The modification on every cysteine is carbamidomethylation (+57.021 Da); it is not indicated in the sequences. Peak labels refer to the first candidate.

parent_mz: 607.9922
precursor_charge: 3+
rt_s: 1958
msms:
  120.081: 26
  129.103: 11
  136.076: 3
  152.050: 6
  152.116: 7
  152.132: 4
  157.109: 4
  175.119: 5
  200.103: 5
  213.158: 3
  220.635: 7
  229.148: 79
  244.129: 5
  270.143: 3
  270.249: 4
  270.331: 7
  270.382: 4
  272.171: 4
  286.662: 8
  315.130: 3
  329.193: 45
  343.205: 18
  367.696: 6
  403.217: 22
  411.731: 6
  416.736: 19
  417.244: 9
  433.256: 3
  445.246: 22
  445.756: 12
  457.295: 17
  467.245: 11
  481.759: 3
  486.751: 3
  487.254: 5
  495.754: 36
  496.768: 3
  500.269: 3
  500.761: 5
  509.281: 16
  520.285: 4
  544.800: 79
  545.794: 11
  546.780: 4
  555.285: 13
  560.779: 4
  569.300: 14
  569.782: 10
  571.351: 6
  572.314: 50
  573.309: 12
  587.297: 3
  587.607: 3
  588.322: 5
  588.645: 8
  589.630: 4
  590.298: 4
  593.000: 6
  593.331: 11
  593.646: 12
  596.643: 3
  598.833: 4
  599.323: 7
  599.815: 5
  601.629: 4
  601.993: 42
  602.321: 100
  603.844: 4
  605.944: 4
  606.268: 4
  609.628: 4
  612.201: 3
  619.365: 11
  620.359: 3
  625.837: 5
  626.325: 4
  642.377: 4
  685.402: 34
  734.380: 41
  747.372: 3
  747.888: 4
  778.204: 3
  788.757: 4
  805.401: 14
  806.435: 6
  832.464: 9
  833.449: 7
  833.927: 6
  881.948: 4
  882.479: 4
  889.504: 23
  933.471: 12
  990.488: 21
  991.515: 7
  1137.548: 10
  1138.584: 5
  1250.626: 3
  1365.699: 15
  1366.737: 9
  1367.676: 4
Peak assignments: 175.119 is y1 +R, 329.193 is y3 +PG, 457.295 is y4 +K, 229.148 is y4²⁺, 572.314 is y5 +D, 286.662 is y5²⁺, 685.402 is y6 +L, 343.205 is y6²⁺, 832.464 is y7 +F, 416.736 is y7²⁺, 889.504 is y8 +G, 445.246 is y8²⁺, 509.281 is y9²⁺ +Q, 544.800 is y10²⁺ +A, 602.321 is y11²⁺ +D, 833.449 is y15²⁺, 433.256 is b3 +RLY, 520.285 is b4 +S, 619.365 is b5 +V, 734.380 is b6 +D, 367.696 is b6²⁺, 403.217 is b7²⁺ +A, 933.471 is b8 +Q, 467.245 is b8²⁺, 990.488 is b9 +G, 495.754 is b9²⁺, 1137.548 is b10 +F, 625.837 is b11²⁺ +L, 1365.699 is b12 +D, 157.109 is y1-H2O, 220.635 is y4-NH3²⁺, 555.285 is y5-NH3, 500.269 is y9-H2O²⁺, 500.761 is y9-NH3²⁺, 486.751 is b9-H2O²⁺, 560.779 is b10-NH3²⁺, 601.993 is prec-H2O³⁺, 200.103 is internal AQ, 244.129 is internal DK, 315.130 is internal DAQ, 120.081 is imm(F), 136.076 is imm(Y)
Sequence: RLYSVDAQGFLDKPGR
Posterior probability: 99%
Next best: none
Elemental formula: C81H128N24O24 | Calculated monoisotopic mass: 1820.9533 Da | Mass error: +0.8 ppm | Bonds covered: 13 of 15 | Observed mass: 1820.955 Da

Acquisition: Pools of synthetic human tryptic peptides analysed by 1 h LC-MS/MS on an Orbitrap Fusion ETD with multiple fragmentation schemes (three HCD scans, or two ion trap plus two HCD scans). Conditions of this sample: run type: standard. The fragments were produced by HCD. These are synthetic peptides, not a digest.